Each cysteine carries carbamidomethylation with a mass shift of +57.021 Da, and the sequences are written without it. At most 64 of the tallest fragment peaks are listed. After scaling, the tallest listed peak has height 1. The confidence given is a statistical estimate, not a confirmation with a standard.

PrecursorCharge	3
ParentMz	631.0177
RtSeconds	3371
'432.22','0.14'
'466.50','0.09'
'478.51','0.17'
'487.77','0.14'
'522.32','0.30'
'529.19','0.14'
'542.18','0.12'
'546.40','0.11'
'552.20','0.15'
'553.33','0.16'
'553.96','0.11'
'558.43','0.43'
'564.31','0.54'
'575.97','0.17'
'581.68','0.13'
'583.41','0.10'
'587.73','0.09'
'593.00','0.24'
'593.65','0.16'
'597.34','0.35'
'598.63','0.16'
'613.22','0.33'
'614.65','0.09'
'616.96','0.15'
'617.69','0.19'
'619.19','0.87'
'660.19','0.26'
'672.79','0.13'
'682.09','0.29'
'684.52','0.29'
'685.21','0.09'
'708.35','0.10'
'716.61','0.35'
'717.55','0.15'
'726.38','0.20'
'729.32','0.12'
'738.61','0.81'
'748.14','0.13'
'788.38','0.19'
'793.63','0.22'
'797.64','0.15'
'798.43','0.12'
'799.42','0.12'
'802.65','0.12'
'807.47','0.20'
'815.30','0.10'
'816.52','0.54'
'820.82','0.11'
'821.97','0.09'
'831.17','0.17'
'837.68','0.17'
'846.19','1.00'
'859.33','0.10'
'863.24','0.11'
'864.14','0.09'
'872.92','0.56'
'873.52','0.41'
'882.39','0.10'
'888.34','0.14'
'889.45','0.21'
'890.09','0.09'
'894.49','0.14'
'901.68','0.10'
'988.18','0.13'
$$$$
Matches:
1) LSSQIEKLEHEISHLK: confident
PTMs: none
Chemical formula: C83H139N23O27
Precursor mass error: +5.4 ppm
Bonds covered: 12 of 15
Source protein: Nucleoprotein TPR (TPR, P12270)
Residues: 837-852
Organism: Homo sapiens
Neutral mass: 1890.031 Da
Stretches of unproven order: L8-H10, I12-S13
Annotated peaks: b5 529.19; y9²⁺ 553.33; y14³⁺ 564.31; b10²⁺ 583.41; y5 597.34; y10²⁺ 617.69; y11²⁺ 682.09; y6 726.38; y12²⁺ 738.61; b13²⁺ 748.14; y13²⁺ 802.65; b14²⁺ 816.52; y14²⁺ 846.19; b15²⁺ 872.92; y15²⁺ 889.45

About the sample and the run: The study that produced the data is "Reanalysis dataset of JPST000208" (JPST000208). Biological source: Homo sapiens. Sample conditions: material: cultured cells; health: colorectal cancer; mixed cell lines: SW480 (non-metastatic) and SW620 (metastatic). Digestion enzyme: trypsin. Mass spectrometer: LTQ Orbitrap Velos. Fragments were measured at unit resolution, so match them within 0.5 m/z.